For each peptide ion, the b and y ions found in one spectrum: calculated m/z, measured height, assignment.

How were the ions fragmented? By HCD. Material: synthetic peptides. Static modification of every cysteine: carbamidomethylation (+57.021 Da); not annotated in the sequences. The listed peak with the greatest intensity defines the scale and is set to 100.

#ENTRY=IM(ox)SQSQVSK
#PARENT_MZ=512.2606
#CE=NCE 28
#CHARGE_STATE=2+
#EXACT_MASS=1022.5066
|m/z (Th)|Abundance|Annotation|
|---:|---:|---:|
|147.113|5.0|y1|
|234.145|17.0|y2|
|261.127|20.0|b2|
|333.213|5.0|y3|
|348.159|5.0|b3|
|455.719|31.0|y8^2+|
|461.272|2.0|y4|
|476.217|3.0|b4|
|548.304|17.0|y5|
|563.249|1.0|b5|
|676.362|8.0|y6|
|691.308|2.0|b6|
|763.394|100.0|y7|
|790.376|3.0|b7|
|910.430|27.0|y8|

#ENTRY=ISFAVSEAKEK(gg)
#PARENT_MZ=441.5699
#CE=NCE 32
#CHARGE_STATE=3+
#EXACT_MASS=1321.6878
|m/z (Th)|Abundance|Annotation|
|---:|---:|---:|
|201.123|53.0|b2|
|261.156|17.0|y1|
|348.192|10.0|b3|
|390.198|20.0|y2|
|419.229|12.0|b4|
|452.740|2.0|y7^2+|
|488.259|3.0|y8^2+|
|518.293|44.0|y3|
|589.330|58.0|y4|
|605.329|2.0|b6|
|718.373|23.0|y5|
|805.405|100.0|y6|
|904.473|28.0|y7|
|975.511|20.0|y8|

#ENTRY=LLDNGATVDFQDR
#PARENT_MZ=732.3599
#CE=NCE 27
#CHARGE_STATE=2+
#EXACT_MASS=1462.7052
|m/z (Th)|Abundance|Annotation|
|---:|---:|---:|
|175.119|12.0|y1|
|227.175|35.0|b2|
|290.146|8.0|y2|
|342.202|19.0|b3|
|418.204|11.0|y3|
|456.245|6.0|b4|
|513.267|5.0|b5|
|565.273|34.0|y4|
|584.304|5.0|b6|
|619.276|4.0|y11^2+|
|675.818|7.0|y12^2+|
|680.300|68.0|y5|
|685.352|2.0|b7|
|779.368|50.0|y6|
|784.420|2.0|b8|
|880.416|100.0|y7|
|899.447|2.0|b9|
|951.453|34.0|y8|
|1008.474|45.0|y9|
|1122.517|32.0|y10|
|1237.544|75.0|y11|
|1289.601|2.0|b12|
|1350.628|3.0|y12|

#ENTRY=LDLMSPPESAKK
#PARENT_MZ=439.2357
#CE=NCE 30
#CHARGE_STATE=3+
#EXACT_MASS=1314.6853
|m/z (Th)|Abundance|Annotation|
|---:|---:|---:|
|147.113|16.0|y1|
|229.118|76.0|b2|
|275.208|7.0|y2|
|330.190|13.0|y6^2+|
|342.202|17.0|b3|
|346.245|3.0|y3|
|378.716|100.0|y7^2+|
|422.232|28.0|y8^2+|
|433.277|20.0|y4|
|473.243|3.0|b4|
|487.752|6.0|y9^2+|
|560.275|6.0|b5|
|562.320|15.0|y5|
|601.808|3.0|y11^2+|
|659.372|96.0|y6|
|756.425|91.0|y7|
|843.457|69.0|y8|
|974.498|17.0|y9|

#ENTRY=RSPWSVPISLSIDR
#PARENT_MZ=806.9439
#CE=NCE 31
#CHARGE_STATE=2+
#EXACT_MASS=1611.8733
|m/z (Th)|Abundance|Annotation|
|---:|---:|---:|
|175.119|100.0|y1|
|244.140|16.4|b2|
|614.305|3.6|b5|
|685.377|10.9|y12^2+|
|713.373|30.9|b6|
|900.515|25.5|y8|
|923.510|10.9|b8|
|999.583|3.6|y9|
|1086.615|3.6|y10|
|1210.658|3.6|b11|
|1369.747|18.2|y12|
|1438.769|50.9|b13|
|1456.779|20.0|y13|

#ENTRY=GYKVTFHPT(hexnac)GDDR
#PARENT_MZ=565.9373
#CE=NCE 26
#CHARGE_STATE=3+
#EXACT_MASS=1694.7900
|m/z (Th)|Abundance|Annotation|
|---:|---:|---:|
|175.119|23.0|y1|
|221.092|9.0|b2|
|290.146|100.0|y2|
|349.187|12.0|b3|
|417.219|31.0|b7^2+|
|432.191|14.0|y6^2+|
|448.255|35.0|b4|
|462.194|5.0|y4|
|500.720|11.0|y7^2+|
|549.303|8.0|b5|
|574.254|7.0|y8^2+|
|624.778|29.0|y9^2+|
|674.312|84.0|y10^2+|
|696.372|13.0|b6|
|703.833|16.0|b11^2+|
|738.360|72.0|y11^2+|
|761.346|2.0|b12^2+|
|833.430|51.0|b7|
|863.374|28.0|y6|

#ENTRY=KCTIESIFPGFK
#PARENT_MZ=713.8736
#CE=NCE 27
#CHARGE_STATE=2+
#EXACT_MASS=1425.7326
|m/z (Th)|Abundance|Annotation|
|---:|---:|---:|
|147.113|10.0|y1|
|289.133|21.0|b2|
|294.181|7.0|y2|
|351.203|8.0|y3|
|390.181|6.0|b3|
|448.255|100.0|y4|
|503.265|8.0|b4|
|595.324|31.0|y5|
|632.307|7.0|b5|
|640.821|3.0|b11^2+|
|649.826|9.0|y11^2+|
|708.408|6.0|y6|
|719.339|7.0|b6|
|795.440|28.0|y7|
|832.423|15.0|b7|
|924.483|35.0|y8|
|979.492|38.0|b8|
|1037.567|26.0|y9|
|1076.544|2.0|b9|
|1133.566|8.0|b10|
|1138.614|60.0|y10|
|1280.634|11.0|b11|
|1298.645|53.0|y11|

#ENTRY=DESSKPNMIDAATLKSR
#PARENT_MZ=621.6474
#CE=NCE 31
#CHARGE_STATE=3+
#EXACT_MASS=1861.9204
|m/z (Th)|Abundance|Annotation|
|---:|---:|---:|
|175.119|16.9|y1|
|245.077|66.1|b2|
|252.169|5.1|y4^2+|
|262.151|11.9|y2|
|302.692|20.3|y5^2+|
|332.109|8.5|b3|
|338.211|11.9|y6^2+|
|373.730|28.8|y7^2+|
|390.246|27.1|y3|
|419.141|3.4|b4|
|431.243|15.3|y8^2+|
|445.190|6.8|b8^2+|
|487.785|6.8|y9^2+|
|501.732|1.7|b9^2+|
|503.330|27.1|y4|
|547.236|5.1|b5|
|559.245|13.6|b10^2+|
|594.764|5.1|b11^2+|
|604.378|62.7|y5|
|610.327|11.9|y11^2+|
|658.853|76.3|y12^2+|
|675.415|49.1|y6|
|722.901|13.6|y13^2+|
|746.452|44.1|y7|
|758.332|22.0|b7|
|766.417|15.3|y14^2+|
|801.396|25.4|b15^2+|
|809.933|33.9|y15^2+|
|861.479|100.0|y8|
|889.372|44.1|b8|
|974.563|13.6|y9|
|1002.456|5.1|b9|
|1105.603|5.1|y10|
|1117.483|11.9|b10|
|1188.520|1.7|b11|
|1219.646|1.7|y11|
|1316.699|10.2|y12|

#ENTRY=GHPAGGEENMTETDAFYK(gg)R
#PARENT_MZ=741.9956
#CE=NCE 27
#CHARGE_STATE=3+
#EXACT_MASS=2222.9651
|m/z (Th)|Abundance|Annotation|
|---:|---:|---:|
|175.119|16.0|y1|
|195.088|86.0|b2|
|417.257|11.0|y2|
|541.222|21.0|b11^2+|
|580.320|39.0|y3|
|606.263|13.0|b7|
|727.389|38.0|y4|
|735.306|18.0|b8|
|798.426|47.0|y5|
|849.349|51.0|b9|
|913.453|52.0|y6|
|980.389|27.0|b10|
|1014.500|60.0|y7|
|1015.450|100.0|y17^2+|
|1081.437|17.0|b11|
|1143.543|56.0|y8|
|1210.479|12.0|b12|
|1244.591|38.0|y9|

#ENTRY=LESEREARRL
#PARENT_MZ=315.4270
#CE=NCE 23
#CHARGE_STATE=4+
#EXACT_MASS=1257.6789
|m/z (Th)|Abundance|Annotation|
|---:|---:|---:|
|258.174|17.0|y4^2+|
|267.500|2.0|y6^3+|
|339.525|25.0|y8^3+|
|376.535|16.0|b9^3+|
|382.539|100.0|y9^3+|

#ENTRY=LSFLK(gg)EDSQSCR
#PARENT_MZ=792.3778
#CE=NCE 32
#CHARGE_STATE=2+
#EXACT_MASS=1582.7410
|m/z (Th)|Abundance|Annotation|
|---:|---:|---:|
|175.119|8.0|y1|
|201.123|8.0|b2|
|335.150|6.0|y2|
|348.192|14.0|b3|
|422.182|14.0|y3|
|461.276|2.0|b4|
|550.240|7.0|y4|
|562.243|19.0|y8^2+|
|618.786|19.0|y9^2+|
|637.272|39.0|y5|
|692.320|8.0|y10^2+|
|703.414|7.0|b5|
|735.836|12.0|y11^2+|
|752.299|41.0|y6|
|881.342|100.0|y7|
|1123.480|77.0|y8|
|1236.564|21.0|y9|
|1383.632|6.0|y10|